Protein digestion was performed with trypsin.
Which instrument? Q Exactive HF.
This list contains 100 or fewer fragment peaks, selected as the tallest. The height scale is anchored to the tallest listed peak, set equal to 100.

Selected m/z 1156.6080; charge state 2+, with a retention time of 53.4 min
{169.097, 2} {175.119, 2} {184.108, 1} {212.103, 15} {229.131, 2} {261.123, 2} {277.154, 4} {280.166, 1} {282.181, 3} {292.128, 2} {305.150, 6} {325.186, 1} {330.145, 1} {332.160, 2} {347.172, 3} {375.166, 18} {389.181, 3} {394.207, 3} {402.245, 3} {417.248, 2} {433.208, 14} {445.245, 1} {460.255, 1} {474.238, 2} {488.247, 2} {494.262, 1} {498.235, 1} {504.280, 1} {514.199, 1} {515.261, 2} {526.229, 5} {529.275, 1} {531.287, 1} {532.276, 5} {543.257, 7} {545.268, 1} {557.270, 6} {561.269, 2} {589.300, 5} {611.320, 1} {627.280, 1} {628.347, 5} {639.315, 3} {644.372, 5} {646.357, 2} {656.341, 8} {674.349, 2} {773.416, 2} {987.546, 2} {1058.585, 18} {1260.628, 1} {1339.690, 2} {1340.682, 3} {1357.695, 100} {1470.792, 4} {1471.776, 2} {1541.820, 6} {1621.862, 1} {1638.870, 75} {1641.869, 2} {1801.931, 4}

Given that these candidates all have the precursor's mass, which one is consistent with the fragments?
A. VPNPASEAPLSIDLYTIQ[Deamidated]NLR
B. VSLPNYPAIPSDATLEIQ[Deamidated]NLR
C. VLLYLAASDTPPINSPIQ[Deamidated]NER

Chosen: B (VSLPNYPAIPSDATLEIQ[Deamidated]NLR).

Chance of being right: 0.95
Peak labels: b2-H2O (169.097); y1 (175.119); int(PN-CO) (184.108); int(PN) (212.103); int(YP) (261.123); b3-H2O (282.181); int(LPN) (325.186); int(YPA) (332.160); int(PNY) (375.166); y3 (402.245); int(YPAI) (445.245); int(LPNY) (488.247); b5-NH3 (494.262); y4 (531.287); int(PNYPA) (543.257); y5 (644.372); a6 (646.357); b6-H2O (656.341); b6 (674.349); y6 (773.416); y8 (987.546); y9 (1058.585); y12-H2O (1339.690); y12-H2O M+1 (1340.682); y12 (1357.695); y13 (1470.792); y14 (1541.820); y15 (1638.870); y16 (1801.931)